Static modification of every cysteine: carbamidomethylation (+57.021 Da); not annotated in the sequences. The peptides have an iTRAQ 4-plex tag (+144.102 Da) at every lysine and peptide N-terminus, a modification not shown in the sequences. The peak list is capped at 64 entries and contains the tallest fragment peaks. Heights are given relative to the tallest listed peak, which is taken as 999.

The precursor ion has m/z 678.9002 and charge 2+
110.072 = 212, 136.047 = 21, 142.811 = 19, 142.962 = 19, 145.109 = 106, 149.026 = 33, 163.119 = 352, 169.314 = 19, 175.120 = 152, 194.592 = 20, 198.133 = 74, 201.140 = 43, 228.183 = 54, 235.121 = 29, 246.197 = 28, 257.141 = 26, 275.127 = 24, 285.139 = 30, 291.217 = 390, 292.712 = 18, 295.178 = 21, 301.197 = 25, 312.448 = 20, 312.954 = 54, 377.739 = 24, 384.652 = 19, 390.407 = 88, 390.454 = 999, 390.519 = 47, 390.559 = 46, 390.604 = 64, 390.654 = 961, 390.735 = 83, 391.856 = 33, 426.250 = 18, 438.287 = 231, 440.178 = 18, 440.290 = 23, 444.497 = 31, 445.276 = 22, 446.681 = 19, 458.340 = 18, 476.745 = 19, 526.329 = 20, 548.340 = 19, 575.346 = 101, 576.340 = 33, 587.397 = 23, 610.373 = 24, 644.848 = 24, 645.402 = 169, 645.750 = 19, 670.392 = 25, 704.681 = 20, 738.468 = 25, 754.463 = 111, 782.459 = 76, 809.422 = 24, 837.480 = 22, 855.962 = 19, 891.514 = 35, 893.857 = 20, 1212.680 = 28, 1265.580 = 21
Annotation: 291.217 y1 +K | 438.287 y2 +F | 575.346 y3 +H | 645.402 b3 +KNN | 782.459 b4 +H | 809.422 y5-NH3 | 754.463 a4 | 670.392 precursor-NH3^2 | 110.072 Imm-H | 145.109 tag ion
Potential peptides:
1. KNNHHFK (prob. 0.90)
Modifications: only the fixed ones; Intensity explained: 27%; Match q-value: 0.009; Protein match: Gamma-glutamyl hydrolase (GGH, Q92820); Protein's organism: Homo sapiens; Observed mass: 1355.786 Da; Residues whose order the peaks leave open: K1-N3

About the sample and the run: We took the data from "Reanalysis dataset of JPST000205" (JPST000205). Organism of origin: Homo sapiens. Recorded for this sample: strain: HCT116; material: cells; health: colorectal cancer; itraq mix: metastatic clone (116, 117) vs non-metastatic parent clone (114, 115). Digest: trypsin. Spectra were acquired on LTQ Orbitrap Velos.